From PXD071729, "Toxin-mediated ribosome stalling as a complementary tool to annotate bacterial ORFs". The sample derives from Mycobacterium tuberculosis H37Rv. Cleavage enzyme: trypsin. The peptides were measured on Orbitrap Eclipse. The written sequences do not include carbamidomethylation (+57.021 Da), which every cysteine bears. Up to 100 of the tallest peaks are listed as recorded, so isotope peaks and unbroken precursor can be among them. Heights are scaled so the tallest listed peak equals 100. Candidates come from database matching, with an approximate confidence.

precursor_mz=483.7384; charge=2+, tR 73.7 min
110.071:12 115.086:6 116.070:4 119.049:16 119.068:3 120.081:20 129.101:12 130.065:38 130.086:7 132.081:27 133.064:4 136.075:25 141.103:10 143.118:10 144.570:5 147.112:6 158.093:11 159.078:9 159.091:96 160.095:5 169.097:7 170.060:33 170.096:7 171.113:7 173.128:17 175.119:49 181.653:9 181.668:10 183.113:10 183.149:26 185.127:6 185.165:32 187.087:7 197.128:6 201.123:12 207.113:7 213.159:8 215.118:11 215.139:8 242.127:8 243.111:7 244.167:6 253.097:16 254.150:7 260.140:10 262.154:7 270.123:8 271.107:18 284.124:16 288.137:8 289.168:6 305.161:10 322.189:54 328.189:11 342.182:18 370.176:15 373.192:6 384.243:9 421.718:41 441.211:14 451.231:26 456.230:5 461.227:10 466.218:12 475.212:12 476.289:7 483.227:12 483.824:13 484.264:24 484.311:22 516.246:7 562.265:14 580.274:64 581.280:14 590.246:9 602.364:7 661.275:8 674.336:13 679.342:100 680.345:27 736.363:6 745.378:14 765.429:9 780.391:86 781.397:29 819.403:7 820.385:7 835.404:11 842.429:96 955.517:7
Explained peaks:
y1 +R	175.12
y2 +F	322.19
y3 +E	451.23
y4 +E	580.27
y5 +V	679.34
y6 +T	780.39
b2 +WT	288.14
b4 +VE	516.25
y1-NH3	158.09
y2-NH3	305.16
y4-H2O	562.27
b2-H2O	270.12
a2	260.14
imm(F)	120.08
imm(W)	159.09
imm(W) isotope	160.10
y4 isotope	581.28
y5 isotope	680.35
y6 isotope	781.40
Matches:
- WTVEEFR (confidence 99%)
Modifications: none
Theoretical neutral mass: 965.4607 Da
Precursor mass error: +1.6 ppm
Share of listed intensity explained: 41%
Backbone bonds with an ion: 6 of 6
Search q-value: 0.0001
Source protein: Uncharacterized GMC-type oxidoreductase Rv0492c (Rv0492c, P9WMV7)
Protein positions: 181-187
Organism: Mycobacterium tuberculosis
Measured neutral mass: 965.462 Da
Order not shown by the fragments: none